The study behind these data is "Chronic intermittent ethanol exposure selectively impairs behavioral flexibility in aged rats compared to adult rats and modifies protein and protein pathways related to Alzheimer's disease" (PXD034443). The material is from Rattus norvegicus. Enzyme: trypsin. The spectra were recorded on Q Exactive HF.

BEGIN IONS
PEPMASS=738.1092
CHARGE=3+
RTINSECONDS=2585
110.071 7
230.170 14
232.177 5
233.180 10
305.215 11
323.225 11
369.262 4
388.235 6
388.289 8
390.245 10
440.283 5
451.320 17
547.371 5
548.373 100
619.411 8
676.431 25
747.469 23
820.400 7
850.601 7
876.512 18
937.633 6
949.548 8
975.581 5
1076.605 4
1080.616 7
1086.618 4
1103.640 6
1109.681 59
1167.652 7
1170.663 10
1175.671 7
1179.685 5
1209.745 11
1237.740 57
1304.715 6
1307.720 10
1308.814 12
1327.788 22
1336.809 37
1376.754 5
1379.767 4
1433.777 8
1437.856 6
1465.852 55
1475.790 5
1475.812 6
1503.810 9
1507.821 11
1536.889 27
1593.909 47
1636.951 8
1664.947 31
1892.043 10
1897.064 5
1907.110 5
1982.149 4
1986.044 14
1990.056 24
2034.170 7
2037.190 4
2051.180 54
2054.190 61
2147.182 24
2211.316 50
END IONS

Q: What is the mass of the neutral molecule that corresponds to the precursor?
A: M = (m/z − 1.00728) × 3 = 2211.306 Da.

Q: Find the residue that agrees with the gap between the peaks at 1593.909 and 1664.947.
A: The peaks are 71.038 apart, matching alanine (A) with residue mass 71.037.

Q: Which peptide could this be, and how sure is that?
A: (tmtpro)-K(tmtpro)LSGDQVEAGAPK(tmtpro)
P(correct): 0.99
Other candidates: n/a

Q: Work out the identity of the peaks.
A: 451.320 is y1; 548.373 is y2; 619.411 is y3; 676.431 is y4; 747.469 is y5; 876.512 is y6; 975.581 is y7; 1103.640 is y8; 1475.812 is y12; 369.262 is b1++; 850.601 is b2; 937.633 is b3; 1109.681 is b5; 1237.740 is b6; 1336.809 is b7; 1465.852 is b8; 1536.889 is b9; 1593.909 is b10; 1664.947 is b11; 1086.618 is y8-NH3; 1209.745 is a6; 1308.814 is a7; 1437.856 is a8; 1636.951 is a11; 305.215 is cleaved tag

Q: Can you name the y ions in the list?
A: y1, y2, y3, y4, y5, y6, y7, y8 and y12.

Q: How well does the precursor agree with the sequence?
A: We calculate m/z 738.1088, so the error is +0.6 ppm.